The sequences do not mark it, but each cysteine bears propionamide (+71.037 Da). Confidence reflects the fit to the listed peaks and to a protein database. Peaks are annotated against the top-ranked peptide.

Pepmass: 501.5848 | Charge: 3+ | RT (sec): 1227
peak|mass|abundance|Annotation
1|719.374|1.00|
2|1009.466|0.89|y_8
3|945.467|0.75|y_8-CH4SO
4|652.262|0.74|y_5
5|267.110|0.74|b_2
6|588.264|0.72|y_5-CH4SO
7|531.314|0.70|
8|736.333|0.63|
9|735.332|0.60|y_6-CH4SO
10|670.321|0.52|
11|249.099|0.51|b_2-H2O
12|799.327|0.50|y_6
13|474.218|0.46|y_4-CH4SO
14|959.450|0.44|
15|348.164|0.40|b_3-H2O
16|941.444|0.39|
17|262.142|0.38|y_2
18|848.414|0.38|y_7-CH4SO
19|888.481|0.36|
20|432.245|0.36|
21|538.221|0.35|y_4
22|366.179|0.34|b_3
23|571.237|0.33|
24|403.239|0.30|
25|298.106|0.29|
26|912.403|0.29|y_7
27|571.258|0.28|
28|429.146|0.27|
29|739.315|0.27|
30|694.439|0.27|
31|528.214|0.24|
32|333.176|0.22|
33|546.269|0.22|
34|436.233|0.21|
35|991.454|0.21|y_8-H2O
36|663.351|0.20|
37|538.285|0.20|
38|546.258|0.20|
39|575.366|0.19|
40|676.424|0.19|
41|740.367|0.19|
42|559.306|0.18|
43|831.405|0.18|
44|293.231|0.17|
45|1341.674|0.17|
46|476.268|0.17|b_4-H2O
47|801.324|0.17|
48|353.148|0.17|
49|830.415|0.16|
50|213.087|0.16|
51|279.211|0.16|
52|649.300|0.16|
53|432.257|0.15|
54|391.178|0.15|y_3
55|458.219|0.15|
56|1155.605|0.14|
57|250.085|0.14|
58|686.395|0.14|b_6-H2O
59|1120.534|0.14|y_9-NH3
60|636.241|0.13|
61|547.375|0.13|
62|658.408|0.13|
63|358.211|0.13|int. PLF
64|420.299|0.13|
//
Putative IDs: {"EHVKPLFNM(+15.99)EDK": 0.99}
Error: +6.0 ppm
Matched intensity: 44%
Cleavages seen: 9 of 11
Protein match: Bleomycin hydrolase (BLMH, Q13867)
Protein positions: 256-267
Species: Homo sapiens
Order not fixed by the main ion series: E1-H2, D11-K12

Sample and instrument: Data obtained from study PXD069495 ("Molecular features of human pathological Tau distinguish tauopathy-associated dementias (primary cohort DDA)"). Sample: Homo sapiens. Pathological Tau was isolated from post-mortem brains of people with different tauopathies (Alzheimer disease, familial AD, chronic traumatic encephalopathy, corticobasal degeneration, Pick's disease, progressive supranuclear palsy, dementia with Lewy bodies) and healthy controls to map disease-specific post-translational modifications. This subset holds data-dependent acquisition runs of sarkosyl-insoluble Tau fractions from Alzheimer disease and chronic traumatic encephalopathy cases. Sample conditions: material: cerebral cortex; clinical group: Alzheimer disease; extract: sarkosyl-insoluble fraction. Protease for the digest: trypsin. Instrument of acquisition: timsTOF Pro.